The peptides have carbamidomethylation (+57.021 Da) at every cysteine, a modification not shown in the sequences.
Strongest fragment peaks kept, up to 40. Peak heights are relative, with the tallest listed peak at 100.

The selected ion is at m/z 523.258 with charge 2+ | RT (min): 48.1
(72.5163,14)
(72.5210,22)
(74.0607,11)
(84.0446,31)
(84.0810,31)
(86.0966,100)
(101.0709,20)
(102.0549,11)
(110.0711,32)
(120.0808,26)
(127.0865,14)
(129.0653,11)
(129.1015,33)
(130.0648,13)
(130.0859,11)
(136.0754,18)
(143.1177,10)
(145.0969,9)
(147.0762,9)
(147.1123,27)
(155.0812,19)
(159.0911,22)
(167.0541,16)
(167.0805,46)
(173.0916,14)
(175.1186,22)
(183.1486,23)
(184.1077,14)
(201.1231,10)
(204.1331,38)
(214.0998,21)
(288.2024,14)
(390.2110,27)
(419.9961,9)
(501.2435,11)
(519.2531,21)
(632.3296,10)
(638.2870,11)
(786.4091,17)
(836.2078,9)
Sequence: QMGPIEWGK 99%
Modifications: none | Elemental formula: C47H72N12O13S | Calculated monoisotopic mass: 1044.5063 Da | Explained intensity: 50% | Bonds covered: 5 of 8 | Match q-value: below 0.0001 | Protein match: Cytochrome ubiquinol oxidase subunit I (NITMOv2_3643, A0A0K2GGF2) | Protein positions: 523-531 | Organism: Nitrospira moscoviensis | Order not fixed by the main ion series: Q1-M2, G3-I5
Ions assigned: immonium E-H2O at 84.0446 | immonium K-NH3 at 84.0810 | immonium L/I at 86.0966 | a1 at 101.0709 | immonium E at 102.0549 | y1-H2O at 129.1015 | y1-NH3 at 130.0859 | y1 at 147.1123 | immonium W at 159.0911 | y2 at 204.1331 | y3 at 390.2110 | y4-H2O at 501.2435 | y4 at 519.2531 | b6-H2O at 638.2870 | y7 at 786.4091

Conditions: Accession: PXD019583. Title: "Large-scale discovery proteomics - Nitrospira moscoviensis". Sample species: Nitrospira moscoviensis. Sample details: run type: fraction series; strain: M-1; genome: NZ_CP011801.1; material: cells; medium: NOB mineral salts medium with nitrite; setting: membrane bioreactor, steady state; extract: soluble protein fraction, high pH reversed-phase fractionated; fraction: high pH fraction 8. The digest was prepared with trypsin. Source instrument: Q Exactive.